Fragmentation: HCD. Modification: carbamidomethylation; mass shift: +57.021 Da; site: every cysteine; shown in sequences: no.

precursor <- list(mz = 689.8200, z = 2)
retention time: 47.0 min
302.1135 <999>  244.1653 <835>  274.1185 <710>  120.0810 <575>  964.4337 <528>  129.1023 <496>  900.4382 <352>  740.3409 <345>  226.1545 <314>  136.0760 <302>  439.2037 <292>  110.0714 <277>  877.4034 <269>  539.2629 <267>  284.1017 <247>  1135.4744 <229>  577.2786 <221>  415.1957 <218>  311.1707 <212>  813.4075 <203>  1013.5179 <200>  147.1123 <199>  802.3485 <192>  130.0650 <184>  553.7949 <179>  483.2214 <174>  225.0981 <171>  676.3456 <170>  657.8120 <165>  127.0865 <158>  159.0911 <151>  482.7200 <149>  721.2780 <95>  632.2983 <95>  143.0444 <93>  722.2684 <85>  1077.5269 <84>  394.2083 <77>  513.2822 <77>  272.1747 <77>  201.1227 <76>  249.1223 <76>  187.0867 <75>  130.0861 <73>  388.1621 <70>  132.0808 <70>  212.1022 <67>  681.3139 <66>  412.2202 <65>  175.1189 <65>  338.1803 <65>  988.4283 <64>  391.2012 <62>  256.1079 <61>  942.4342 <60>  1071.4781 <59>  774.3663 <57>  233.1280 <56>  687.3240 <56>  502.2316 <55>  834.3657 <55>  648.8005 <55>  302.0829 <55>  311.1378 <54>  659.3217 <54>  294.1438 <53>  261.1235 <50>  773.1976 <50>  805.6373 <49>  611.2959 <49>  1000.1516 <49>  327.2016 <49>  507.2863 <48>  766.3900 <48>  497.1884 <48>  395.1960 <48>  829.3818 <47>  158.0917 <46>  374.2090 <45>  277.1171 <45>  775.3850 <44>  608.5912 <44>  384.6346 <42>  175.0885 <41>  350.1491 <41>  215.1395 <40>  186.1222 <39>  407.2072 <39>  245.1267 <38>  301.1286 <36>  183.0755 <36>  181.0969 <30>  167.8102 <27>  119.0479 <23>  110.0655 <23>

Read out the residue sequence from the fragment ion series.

Charge 2+ and m/z 689.8200 put the neutral mass of the precursor at 1377.625 Da.

y series, C-terminal residue first, counted from water plus a proton (19.018):
y1 147.1123: +128.0945 = K
y2 244.1653: +97.0530 = P
y3 391.2012: +147.0359 = M(+15.99)
y4 577.2786: +186.0774 = W
y5 740.3409: +163.0623 = Y
y6 877.4034: +137.0625 = H
y7 964.4337: +87.0303 = S
y8 1077.5269: +113.0932 = L/I
What remains between the final y ion and the whole peptide (MH+)? 301.11 = a gap (could be D + W, in either order)

Start at 1.007 (a proton) and follow the b series from the N-terminus:
b2 302.1135: +301.1062 = a gap (could be D + W, in either order)
b3 415.1957: +113.0822 = L/I
b4 502.2316: +87.0359 = S
b6 802.3485: +300.1169 = a gap (could be H + Y, or N + W, in either order)
b7 988.4283: +186.0798 = W
b8 1135.4744: +147.0461 = M(+15.99)
Delta (MH+ - H2O - last b): 225.15 = a gap (could be K + P, in either order)

Reading, N- to C-terminus: {301.1062}LSHYWM(+15.99)PK (unresolved stretches are given as masses). Mass does not tell L from I, so L stands for either.

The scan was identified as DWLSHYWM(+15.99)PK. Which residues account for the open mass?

301.1062 Da is DW, whose residues add up to 301.106.
The peptide's calculated mass is 1377.618 Da.

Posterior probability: 90%
Labelled peaks:
ion	m/z
imm. H	110.0714
y1-H2O	129.1023
y1-NH3	130.0861
imm. Y	136.0760
y1	147.1123
imm. W	159.0911
LS internal	201.1227
SH internal	225.0981
y2-H2O	226.1545
y2	244.1653
a2	274.1185
b2-H2O	284.1017
HY internal	301.1286
b2	302.1135
b5-H2O^2	311.1378
y3-CH4SO	327.2016
LSH internal	338.1803
YW internal	350.1491
SHY internal	388.1621
y3	391.2012
y6-CH4SO^2	407.2072
b3	415.1957
y6^2	439.2037
y7^2	482.7200
y7^2 isotope	483.2214
YWM(+15.99) internal	497.1884
b4	502.2316
y4-CH4SO	513.2822
y8^2	539.2629
y4	577.2786
y9^2	632.2983
prec-CH4SO^2	657.8120
y5-CH4SO	676.3456
y5	740.3409
b6	802.3485
y6-CH4SO	813.4075
y6	877.4034
y7-CH4SO	900.4382
y7	964.4337
b7	988.4283
y8-CH4SO	1013.5179
y8	1077.5269
b8	1135.4744